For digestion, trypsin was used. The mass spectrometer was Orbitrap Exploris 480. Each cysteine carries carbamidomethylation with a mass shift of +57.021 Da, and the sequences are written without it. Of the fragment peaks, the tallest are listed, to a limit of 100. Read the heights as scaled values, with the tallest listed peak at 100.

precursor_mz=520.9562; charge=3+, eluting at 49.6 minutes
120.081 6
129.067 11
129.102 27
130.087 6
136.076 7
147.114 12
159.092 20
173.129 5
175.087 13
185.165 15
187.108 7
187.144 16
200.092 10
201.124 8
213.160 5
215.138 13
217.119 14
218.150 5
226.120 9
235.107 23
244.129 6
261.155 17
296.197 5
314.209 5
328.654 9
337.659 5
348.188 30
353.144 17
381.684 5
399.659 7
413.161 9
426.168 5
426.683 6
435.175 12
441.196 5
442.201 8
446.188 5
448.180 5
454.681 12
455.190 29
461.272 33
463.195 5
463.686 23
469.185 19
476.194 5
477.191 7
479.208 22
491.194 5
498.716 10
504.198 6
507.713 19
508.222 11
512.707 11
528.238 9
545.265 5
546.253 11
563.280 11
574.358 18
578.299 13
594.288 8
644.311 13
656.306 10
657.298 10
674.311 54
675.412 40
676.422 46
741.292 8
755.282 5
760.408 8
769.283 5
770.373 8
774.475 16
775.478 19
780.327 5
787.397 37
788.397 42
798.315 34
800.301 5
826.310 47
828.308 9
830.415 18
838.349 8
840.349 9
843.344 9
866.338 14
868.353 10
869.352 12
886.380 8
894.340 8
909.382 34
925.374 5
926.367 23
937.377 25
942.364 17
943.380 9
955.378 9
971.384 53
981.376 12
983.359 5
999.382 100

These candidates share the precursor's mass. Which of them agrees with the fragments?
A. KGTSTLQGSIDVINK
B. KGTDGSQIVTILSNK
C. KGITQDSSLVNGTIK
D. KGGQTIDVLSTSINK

(B)

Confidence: 99%
Interpreted peaks: 147.114 y1 | 261.155 y2 | 348.188 y3 | 461.272 y4 | 574.358 y5 | 675.412 y6 | 774.475 y7 | 546.253 b6 | 674.311 b7 | 337.659 b7(2+) | 787.397 b8 | 129.102 y1-H2O | 130.087 y1-NH3 | 244.129 y2-NH3 | 528.238 b6-H2O | 656.306 b7-H2O | 328.654 b7-H2O(2+) | 770.373 b8-NH3 | 296.197 int IVT-H2O | 314.209 int IVT